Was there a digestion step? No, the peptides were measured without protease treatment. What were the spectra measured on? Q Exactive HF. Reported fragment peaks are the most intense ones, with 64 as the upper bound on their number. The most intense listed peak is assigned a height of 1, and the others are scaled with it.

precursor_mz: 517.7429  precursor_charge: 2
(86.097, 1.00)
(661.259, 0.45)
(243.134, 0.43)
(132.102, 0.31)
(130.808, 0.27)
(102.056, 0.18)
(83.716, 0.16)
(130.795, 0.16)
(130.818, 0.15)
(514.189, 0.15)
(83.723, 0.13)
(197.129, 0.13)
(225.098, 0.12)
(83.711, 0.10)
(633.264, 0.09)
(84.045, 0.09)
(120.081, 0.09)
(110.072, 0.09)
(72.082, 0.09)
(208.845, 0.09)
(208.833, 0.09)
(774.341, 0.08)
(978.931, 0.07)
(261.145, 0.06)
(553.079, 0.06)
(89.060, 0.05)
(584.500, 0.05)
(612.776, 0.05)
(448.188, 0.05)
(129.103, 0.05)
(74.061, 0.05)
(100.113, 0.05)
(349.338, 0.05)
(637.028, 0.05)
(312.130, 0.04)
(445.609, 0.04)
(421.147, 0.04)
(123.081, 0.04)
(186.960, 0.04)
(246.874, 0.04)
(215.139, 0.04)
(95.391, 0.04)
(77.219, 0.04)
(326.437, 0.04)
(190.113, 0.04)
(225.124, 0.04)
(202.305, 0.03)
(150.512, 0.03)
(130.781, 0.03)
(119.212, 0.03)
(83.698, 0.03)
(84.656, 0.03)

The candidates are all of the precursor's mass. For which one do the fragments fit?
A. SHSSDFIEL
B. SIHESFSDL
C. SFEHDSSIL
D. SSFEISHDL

A = SHSSDFIEL. b and y ions with a match: 7 for A, 1 for B, 1 for C and 1 for D.

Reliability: 0.99
Matched peaks:
  132.102 y1 +L
  261.145 y2 +E
  225.098 b2 +SH
  312.130 b3 +S
  514.189 b5 +SD
  661.259 b6 +F
  774.341 b7 +I
  243.134 y2-H2O
  633.264 a6
  84.045 imm(E-H2O)
  86.097 imm(L/I)
  102.056 imm(E)
  110.072 imm(H)
  120.081 imm(F)